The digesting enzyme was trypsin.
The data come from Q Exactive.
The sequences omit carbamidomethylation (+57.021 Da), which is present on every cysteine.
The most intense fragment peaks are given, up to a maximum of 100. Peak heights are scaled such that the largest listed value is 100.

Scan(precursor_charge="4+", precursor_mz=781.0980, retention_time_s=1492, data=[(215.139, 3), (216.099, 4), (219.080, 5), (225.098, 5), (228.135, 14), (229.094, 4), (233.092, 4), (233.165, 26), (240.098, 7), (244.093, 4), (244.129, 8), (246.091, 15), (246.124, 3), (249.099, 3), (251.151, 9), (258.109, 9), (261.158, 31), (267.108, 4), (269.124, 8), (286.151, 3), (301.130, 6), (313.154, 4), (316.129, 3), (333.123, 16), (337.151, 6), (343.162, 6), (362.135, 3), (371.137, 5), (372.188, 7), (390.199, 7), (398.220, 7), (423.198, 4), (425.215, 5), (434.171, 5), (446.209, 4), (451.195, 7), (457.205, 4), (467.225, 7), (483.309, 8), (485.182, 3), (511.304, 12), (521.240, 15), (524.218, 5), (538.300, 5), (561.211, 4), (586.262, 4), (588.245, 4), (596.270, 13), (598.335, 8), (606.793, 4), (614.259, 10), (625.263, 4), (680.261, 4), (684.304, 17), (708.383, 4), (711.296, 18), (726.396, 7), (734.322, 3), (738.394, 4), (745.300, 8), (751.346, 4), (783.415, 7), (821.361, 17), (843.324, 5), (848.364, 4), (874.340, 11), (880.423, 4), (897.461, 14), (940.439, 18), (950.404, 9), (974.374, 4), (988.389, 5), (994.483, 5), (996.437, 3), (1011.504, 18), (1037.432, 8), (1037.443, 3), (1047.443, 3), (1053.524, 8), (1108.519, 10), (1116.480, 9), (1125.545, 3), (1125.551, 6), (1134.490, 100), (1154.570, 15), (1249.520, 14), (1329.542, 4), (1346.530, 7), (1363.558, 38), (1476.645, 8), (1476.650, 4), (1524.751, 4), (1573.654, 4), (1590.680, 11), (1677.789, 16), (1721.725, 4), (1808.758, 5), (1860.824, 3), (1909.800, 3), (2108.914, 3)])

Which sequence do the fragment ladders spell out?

At charge 4+, a precursor m/z of 781.0980 gives a neutral mass of 3120.363 Da.

Start at 19.018 (water plus a proton) and follow the y series from the C-terminus:
y ion 390.199: +371.181 = residues left unassigned
y ion 521.240: +131.041 = M
y ion 684.304: +163.064 = Y
y ion 821.361: +137.057 = H
y ion 950.404: +129.043 = E
y ion 1037.432: +87.028 = S
y ion 1134.490: +97.058 = P
y ion 1249.520: +115.030 = D
y ion 1363.558: +114.038 = N
y ion 1476.645: +113.087 = L/I
y ion 1590.680: +114.035 = N
y ion 1721.725: +131.045 = M
y ion 1808.758: +87.033 = S
y ion 1909.800: +101.042 = T
From the final y ion to the whole peptide (MH+): 1211.57 = residues left unassigned

b series from the N-terminal end, starting value H+ (1.007):
b2 261.158: +260.151 = possibly F + L/I
b4 511.304: +250.146 = possibly H + L/I
b5 598.335: +87.031 = S
b6 726.396: +128.061 = Q
b7 783.415: +57.019 = G
b8 897.461: +114.046 = N
b9 1011.504: +114.043 = N
b10 1125.545: +114.041 = N

Given the precursor mass, the b ion at 1125.545 and the y ion at 1909.800 break bonds that are 87.03 apart: S

Reading, N- to C-terminus: <260.151><250.146>SQGNNNSTSMNLNDPSEHYM<371.181> (unresolved stretches are given as masses). Each L may be isoleucine.

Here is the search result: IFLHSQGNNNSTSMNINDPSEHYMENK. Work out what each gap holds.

260.151 Da is IF, whose residues add up to 260.152.
250.146 Da is LH, whose residues add up to 250.143.
371.181 Da is ENK, whose residues add up to 371.180.
Calculated mass 3120.367 Da; observed 3120.363 Da.

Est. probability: 0.99
Fragment ions: 1134.490 (y9), 1363.558 (y11), 261.158 (b2), 233.165 (a2), 1011.504 (b9), 684.304 (y5), 821.361 (y6), 333.123 (internal SMN), 246.091 (internal MN), 521.240 (y4), 1249.520 (y10), 228.135 (internal NI), 897.461 (b8), 511.304 (b4), 1590.680 (y13), 614.259 (internal PSEHY), 1108.519 (b10-NH3), 251.151 (internal LH), 1116.480 (y9-H2O), 950.404 (y7), 483.309 (a4), 1037.432 (y8), 745.300 (internal PSEHYM), 1476.645 (y12), 244.129 (y2-NH3), 598.335 (b5), 398.220 (internal FLH), 1346.530 (y11-NH3), 726.396 (b6), 783.415 (b7), 451.195 (internal PSEH), 372.188 (y3-H2O), 390.199 (y3), 343.162 (internal IND), 301.130 (internal HY), 219.080 (internal SM), 994.483 (b9-NH3), 434.171 (internal TSMN), 225.098 (internal HS), 1808.758 (y15), 267.108 (internal EH), 457.205 (internal NIND), 229.094 (internal NN), 446.209 (internal SMNI), 1573.654 (y13-NH3), 1721.725 (y14), 606.793 (b11^2), 708.383 (b6-H2O), 561.211 (internal EHYM), 244.093 (internal EN), 216.099 (internal SQ), 625.263 (y10^2), 1125.545 (b10), 1909.800 (y16), 249.099 (internal EH-H2O)